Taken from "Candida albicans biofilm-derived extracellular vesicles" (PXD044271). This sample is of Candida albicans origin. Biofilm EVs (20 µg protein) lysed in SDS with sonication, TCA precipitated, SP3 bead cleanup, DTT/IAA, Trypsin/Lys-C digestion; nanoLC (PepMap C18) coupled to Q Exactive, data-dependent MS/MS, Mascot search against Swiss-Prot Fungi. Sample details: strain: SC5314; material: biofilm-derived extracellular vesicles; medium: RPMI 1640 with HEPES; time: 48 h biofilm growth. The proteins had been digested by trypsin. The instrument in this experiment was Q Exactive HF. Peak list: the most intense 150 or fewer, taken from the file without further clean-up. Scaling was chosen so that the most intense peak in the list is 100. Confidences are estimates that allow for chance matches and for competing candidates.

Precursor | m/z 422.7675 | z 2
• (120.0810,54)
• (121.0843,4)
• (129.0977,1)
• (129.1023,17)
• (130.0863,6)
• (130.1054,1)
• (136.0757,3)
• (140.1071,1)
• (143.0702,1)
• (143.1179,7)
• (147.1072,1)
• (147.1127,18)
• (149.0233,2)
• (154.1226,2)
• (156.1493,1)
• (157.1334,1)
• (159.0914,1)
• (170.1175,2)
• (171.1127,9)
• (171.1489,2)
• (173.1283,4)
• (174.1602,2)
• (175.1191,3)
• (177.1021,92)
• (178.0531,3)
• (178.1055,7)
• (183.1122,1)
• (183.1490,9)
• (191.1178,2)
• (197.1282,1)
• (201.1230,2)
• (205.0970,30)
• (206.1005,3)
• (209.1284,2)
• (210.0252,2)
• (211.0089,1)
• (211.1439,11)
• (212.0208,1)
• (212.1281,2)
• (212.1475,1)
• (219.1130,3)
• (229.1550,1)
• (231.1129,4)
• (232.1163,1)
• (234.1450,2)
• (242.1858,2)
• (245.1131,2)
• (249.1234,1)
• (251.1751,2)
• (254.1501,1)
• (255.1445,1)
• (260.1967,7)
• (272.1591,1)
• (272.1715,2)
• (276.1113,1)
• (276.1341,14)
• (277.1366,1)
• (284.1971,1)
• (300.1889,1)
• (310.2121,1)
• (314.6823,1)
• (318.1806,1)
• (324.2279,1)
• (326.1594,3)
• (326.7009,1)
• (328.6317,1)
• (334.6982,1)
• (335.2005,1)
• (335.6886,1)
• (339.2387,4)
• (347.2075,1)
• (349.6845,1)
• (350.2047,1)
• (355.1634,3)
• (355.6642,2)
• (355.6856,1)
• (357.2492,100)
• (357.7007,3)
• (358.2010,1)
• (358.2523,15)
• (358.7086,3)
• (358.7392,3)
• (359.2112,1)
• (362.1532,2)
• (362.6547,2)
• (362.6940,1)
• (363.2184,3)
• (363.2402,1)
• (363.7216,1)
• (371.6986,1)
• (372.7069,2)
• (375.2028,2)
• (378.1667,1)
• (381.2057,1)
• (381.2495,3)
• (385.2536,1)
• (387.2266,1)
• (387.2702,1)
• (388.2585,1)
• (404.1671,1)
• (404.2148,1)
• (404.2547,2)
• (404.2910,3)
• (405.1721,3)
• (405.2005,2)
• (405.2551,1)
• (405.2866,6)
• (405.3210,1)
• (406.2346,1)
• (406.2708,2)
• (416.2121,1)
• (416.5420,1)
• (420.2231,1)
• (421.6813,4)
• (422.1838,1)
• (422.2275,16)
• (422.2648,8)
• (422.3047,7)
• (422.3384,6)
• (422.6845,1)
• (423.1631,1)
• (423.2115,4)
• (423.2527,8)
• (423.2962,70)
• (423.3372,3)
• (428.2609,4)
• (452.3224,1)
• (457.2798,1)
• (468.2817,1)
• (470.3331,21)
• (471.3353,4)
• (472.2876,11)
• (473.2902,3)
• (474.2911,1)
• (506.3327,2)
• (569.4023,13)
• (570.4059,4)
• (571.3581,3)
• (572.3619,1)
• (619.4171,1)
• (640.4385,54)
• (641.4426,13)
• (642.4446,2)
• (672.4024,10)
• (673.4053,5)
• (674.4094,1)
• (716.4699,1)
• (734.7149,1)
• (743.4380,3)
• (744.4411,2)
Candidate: GFAVIPLK (confidence 0.99)
Modified residues: none
Chemical formula: C42H69N9O9
Mass error: -1.6 ppm
Intensity explained: 71%
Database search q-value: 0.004
Stretches of unproven order: G1-F2
Fragment assignments:
120.08	Imm-F
121.08	Imm-F isotope
129.10	y1-H2O
130.09	y1-NH3
130.11	y1-H2O isotope
143.12	internal AV-CO
147.11	y1
171.11	internal AV
177.10	a2
178.11	a2 isotope
183.15	internal IP-CO
191.12	internal FA-CO
205.10	b2
206.10	b2 isotope
211.14	internal IP
212.15	internal IP isotope
219.11	internal FA
242.19	y2-H2O
260.20	y2
276.13	b3
277.14	b3 isotope
284.20	internal AVI
310.21	internal VIP
318.18	internal FAV
324.23	internal IPL
339.24	y3-H2O
347.21	a4
357.25	y3
358.25	y3 isotope
375.20	b4
381.25	internal AVIP
423.30	internal VIPL
452.32	y4-H2O
470.33	y4
471.34	y4 isotope
569.40	y5
570.41	y5 isotope
640.44	y6
641.44	y6 isotope
642.44	y6 2nd isotope